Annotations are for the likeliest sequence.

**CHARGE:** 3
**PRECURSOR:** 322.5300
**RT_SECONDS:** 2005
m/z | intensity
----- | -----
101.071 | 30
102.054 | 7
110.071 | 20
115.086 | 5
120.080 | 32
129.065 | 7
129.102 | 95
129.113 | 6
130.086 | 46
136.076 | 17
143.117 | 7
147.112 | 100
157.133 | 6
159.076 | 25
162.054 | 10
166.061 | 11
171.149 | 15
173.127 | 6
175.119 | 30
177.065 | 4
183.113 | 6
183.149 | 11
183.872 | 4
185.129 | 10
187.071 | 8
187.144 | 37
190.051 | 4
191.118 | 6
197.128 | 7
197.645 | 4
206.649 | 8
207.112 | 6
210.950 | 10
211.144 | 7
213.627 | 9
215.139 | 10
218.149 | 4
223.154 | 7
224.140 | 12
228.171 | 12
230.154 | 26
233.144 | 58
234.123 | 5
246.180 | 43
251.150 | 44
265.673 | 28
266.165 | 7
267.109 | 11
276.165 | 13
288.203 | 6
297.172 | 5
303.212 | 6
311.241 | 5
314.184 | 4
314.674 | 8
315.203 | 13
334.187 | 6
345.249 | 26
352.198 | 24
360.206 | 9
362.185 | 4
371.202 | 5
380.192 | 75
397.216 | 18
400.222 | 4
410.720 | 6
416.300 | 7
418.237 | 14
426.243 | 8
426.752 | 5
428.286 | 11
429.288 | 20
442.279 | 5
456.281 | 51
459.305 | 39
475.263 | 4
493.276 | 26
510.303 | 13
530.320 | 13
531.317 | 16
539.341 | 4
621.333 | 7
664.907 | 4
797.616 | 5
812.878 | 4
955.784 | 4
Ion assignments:
mz,ion
147.112,y1 +K
246.180,y2 +V
345.249,y3 +V
173.127,y3^2
426.752,y7^2
251.150,b2 +IH
380.192,b3 +E
493.276,b4 +I
621.333,b5 +Q
129.102,y1-H2O
130.086,y1-NH3
228.171,y2-H2O
456.281,y4-NH3
418.237,y7-NH3^2
362.185,b3-H2O
475.263,b4-H2O
223.154,a2
352.198,a3
267.109,internal-HE
101.071,imm Q
102.054,imm E
110.071,imm H
Best candidate: IHEIQVVK (99%)
Modifications: none
Calculated monoisotopic mass: 964.5706 Da
Share of listed intensity explained: 48%
Backbone bonds with an ion: 7 of 7
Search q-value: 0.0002
Protein: Large ribosomal subunit protein bL19m (Mrpl19, G3H0P3)
Neutral mass: 964.568 Da

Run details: The sample analysed here came from Cricetulus griseus. Sample conditions: strain: CHO-K1 (monoclonal antibody producing); material: cells; medium: SFM-II; treatment: temperature shift to 31 °C. The protease here was trypsin. How were the spectra acquired? On Orbitrap Eclipse, using HCD.